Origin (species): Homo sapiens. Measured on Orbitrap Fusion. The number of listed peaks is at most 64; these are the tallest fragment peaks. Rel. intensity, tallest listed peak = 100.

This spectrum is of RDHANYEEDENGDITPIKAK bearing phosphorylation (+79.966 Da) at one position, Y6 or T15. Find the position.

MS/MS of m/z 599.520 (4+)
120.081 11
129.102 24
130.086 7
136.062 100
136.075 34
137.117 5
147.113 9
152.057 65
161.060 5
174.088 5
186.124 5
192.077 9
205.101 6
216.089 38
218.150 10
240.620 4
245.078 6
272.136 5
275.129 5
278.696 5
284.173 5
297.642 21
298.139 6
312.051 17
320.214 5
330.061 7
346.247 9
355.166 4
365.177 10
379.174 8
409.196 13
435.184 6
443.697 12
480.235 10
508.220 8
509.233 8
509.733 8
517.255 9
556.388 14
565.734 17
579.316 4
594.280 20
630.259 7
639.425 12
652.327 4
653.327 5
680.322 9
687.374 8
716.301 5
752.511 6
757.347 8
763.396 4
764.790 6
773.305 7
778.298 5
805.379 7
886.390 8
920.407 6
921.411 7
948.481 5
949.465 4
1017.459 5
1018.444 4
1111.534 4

On the basis of b7^2+ at 443.697, b9^2+ at 565.734 and b6 at 757.347, the site that fits is T15, not Y6. It is on T15, making the peptide RDHANYEEDENGDIT(+79.97)PIKAK.

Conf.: near certain, 99%
Ions assigned: y1 +K at 147.113 | y2 +A at 218.150 | y3 +K at 346.247 | y5 +PI at 556.388 | y5^2+ at 278.696 | b2 +RD at 272.136 | b3 +H at 409.196 | b3^2+ at 205.101 | b4 +A at 480.235 | b4^2+ at 240.620 | b5 +N at 594.280 | b5^2+ at 297.642 | b6 +Y at 757.347 | b6^2+ at 379.174 | b7 +E at 886.390 | b7^2+ at 443.697 | b8^2+ +E at 508.220 | b9^2+ +D at 565.734 | b10^2+ +E at 630.259 | b13^2+ +NGD at 773.305 | y1-H2O at 129.102 | y1-NH3 at 130.086 | y6-H3PO4 at 639.425 | y6-H3PO4^2+ at 320.214 | y7-H3PO4 at 752.511 | y8-NH3 at 948.481 | b7-NH3^2+ at 435.184 | b13-NH3^2+ at 764.790 | internal-ED at 245.078 | imm. Y at 136.075 | b5^2+ isotope at 298.139